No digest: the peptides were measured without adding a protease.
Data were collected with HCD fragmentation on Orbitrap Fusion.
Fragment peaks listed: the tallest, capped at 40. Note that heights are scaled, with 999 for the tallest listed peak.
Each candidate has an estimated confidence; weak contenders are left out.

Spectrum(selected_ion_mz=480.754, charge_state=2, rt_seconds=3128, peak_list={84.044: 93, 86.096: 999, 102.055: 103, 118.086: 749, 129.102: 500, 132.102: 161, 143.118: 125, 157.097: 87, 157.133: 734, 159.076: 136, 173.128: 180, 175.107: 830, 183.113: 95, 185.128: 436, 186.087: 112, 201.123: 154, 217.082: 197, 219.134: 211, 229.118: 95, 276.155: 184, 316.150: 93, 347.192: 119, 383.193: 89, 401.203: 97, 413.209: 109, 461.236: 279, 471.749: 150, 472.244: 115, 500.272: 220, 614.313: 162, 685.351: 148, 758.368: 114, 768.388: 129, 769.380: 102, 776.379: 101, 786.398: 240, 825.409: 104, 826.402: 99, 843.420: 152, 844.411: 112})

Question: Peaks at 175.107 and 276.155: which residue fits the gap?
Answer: Peak-to-peak difference 101.048; matches threonine (T), residue mass 101.048.

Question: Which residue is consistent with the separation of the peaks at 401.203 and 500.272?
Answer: With a residue mass of 99.068, valine (V) matches the gap of 99.069.

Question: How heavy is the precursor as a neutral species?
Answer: 959.493 Da, which is the difference m/z − 1.00728 multiplied by 2.

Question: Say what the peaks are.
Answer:
118.09,y_1 +V
175.11,y_2 +G
276.16,y_3 +T
347.19,y_4 +A
461.24,y_5 +N
776.38,y_8 +SEV
185.13,b_2 +AL
401.20,b_4 +SE
500.27,b_5 +V
614.31,b_6 +N
685.35,b_7 +A
786.40,b_8 +T
843.42,b_9 +G
157.10,y_2-18
758.37,y_8-18
383.19,b_4-18
768.39,b_8-18
825.41,b_9-18
157.13,a_2
471.75,precursor-18(2+)
472.24,precursor-17(2+)
159.08,int TG
173.13,int LS-28
183.11,int LS-18
186.09,int NA
201.12,int LS
217.08,int SE
229.12,int EV
316.15,int SEV
84.04,imm E-18
86.10,imm L/I
102.06,imm E

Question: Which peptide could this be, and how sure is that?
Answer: ALSEVNATGV, probability 99%

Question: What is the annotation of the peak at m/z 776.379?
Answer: m/z 776.379 is labelled y_8, which refers to the last 8 residues (SEVNATGV), charge 1+.

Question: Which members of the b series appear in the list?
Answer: b2, b4, b5, b6, b7, b8 and b9.

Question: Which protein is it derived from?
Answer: Zinc transporter ZIP9 (SLC39A9, Q9NUM3), residues 236 to 245.

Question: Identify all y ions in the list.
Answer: y1, y2, y3, y4, y5 and y8.